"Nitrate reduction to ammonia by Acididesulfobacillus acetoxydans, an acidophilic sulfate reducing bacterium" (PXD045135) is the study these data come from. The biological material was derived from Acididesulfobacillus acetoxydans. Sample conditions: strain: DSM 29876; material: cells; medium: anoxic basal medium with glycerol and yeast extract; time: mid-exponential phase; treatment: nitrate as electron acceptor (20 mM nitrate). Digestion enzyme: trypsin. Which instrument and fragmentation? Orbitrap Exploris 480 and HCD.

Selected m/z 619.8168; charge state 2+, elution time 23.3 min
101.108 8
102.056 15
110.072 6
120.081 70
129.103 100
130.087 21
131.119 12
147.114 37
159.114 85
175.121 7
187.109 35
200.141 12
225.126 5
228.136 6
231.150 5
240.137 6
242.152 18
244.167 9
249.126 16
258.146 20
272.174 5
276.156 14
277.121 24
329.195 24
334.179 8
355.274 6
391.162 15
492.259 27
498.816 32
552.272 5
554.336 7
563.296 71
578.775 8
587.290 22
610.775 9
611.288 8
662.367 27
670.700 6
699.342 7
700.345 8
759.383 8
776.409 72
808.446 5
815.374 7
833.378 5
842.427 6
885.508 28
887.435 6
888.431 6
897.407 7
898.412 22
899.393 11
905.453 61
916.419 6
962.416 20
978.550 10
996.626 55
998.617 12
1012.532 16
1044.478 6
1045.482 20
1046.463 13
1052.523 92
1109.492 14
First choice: SVFENVAYGPR
Match confidence: 0.99
PTMs: none
Calculated mass: 1237.6091 Da
Error: +8.0 ppm
Share of listed intensity explained: 51%
Backbone bonds with an ion: 9 of 10
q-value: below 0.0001
From protein: Phosphate import ATP-binding protein PstB (DEACI_2457, A0A8S0W3K6)
Protein positions: 111-121
Neutral mass: 1237.619 Da
Order taken from the database: S1-V2
Peaks accounted for: 1052.523 [y9], 159.114 [a2], 776.409 [y7], 563.296 [y5], 120.081 [immonium F], 905.453 [y8], 187.109 [b2], 662.367 [y6], 492.259 [y4], 277.121 [int. FE], 329.195 [y3], 249.126 [int. FE-CO], 102.056 [immonium E], 391.162 [int. FEN], 334.179 [b3], 759.383 [y7-NH3], 175.121 [y1], 888.431 [y8-NH3], 887.435 [y8-H2O], 272.174 [y2]